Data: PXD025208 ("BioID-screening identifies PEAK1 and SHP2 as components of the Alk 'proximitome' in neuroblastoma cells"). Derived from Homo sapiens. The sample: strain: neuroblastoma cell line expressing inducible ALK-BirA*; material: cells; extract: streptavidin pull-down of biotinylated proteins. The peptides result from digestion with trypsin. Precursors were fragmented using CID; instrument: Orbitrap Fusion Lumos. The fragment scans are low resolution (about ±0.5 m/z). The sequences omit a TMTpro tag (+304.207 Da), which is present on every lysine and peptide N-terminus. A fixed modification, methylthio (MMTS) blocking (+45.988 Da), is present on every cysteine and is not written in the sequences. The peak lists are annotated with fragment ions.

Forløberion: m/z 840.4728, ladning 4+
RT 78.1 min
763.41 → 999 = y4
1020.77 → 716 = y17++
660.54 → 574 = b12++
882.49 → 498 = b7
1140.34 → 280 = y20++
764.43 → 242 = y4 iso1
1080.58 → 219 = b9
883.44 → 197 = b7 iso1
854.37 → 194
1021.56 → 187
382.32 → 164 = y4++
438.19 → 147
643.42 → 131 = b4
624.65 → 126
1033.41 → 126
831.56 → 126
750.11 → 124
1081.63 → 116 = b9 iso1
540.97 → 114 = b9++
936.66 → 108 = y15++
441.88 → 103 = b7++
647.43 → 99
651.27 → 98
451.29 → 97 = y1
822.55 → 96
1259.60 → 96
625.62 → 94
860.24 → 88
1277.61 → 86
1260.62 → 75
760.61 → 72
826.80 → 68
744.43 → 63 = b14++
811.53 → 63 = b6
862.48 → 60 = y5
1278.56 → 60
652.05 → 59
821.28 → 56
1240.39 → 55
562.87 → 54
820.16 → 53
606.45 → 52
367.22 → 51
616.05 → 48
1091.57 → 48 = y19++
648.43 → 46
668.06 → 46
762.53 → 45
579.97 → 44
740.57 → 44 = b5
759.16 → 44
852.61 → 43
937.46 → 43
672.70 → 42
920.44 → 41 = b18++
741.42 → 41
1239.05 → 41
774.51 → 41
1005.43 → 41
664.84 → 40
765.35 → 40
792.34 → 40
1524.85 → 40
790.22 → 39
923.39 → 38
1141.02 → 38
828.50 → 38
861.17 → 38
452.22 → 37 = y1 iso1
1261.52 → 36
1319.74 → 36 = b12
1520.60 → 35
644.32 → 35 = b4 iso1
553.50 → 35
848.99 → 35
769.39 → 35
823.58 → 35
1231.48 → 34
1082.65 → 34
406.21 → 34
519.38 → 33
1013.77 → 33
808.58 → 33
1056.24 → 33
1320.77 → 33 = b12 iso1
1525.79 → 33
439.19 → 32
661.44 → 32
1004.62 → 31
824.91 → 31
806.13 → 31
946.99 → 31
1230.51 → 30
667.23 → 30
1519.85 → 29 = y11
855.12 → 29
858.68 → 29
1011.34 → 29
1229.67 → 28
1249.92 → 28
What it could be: {"VAPAPAAPTPAAPAPAPSWPLSSSVPSQK": 0.99}
Mods: only the fixed ones
Elemental formula: C142[13C]14H246N34[15N]4O43
Precursor error: +1.2 ppm
Source protein: Cellular tumor antigen p53 (TP53, P04637)
Taxon: Homo sapiens
Precursor neutral mass: 3357.862 Da
Termini: one end was not made by the enzyme